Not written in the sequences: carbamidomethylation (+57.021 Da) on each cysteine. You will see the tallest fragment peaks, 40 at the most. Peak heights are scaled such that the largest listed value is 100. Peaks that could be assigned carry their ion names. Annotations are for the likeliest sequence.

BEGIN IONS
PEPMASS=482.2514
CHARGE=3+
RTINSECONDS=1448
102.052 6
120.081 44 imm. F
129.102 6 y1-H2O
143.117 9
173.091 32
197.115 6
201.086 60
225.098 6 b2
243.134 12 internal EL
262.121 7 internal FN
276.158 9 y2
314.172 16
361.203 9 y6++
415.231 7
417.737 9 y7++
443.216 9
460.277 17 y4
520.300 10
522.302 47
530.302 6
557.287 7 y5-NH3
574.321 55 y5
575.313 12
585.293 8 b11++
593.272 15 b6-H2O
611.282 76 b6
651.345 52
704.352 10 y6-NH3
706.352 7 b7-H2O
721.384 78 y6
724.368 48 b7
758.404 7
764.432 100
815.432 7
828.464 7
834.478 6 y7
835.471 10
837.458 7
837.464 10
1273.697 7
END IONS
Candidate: SHTVGELFNALEK [99%]
Modified residues: none | Theoretical neutral mass: 1443.7358 Da | Intensity explained: 50% | Bonds covered: 6 of 12 | Observed mass: 1443.732 Da
Looks chimeric with: AELESLFR (2+), giving b2 201.086, b3 314.172, b4 443.216, y4 522.302, y5 651.345, y6 764.432

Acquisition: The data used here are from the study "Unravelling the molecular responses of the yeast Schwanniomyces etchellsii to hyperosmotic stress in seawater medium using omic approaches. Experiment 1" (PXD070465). Sample details: organism: Schwanniomyces etchellsii; strain: CECT 11406; material: yeast cells. The digestion used trypsin. The instrument in this experiment was TripleTOF 6600+.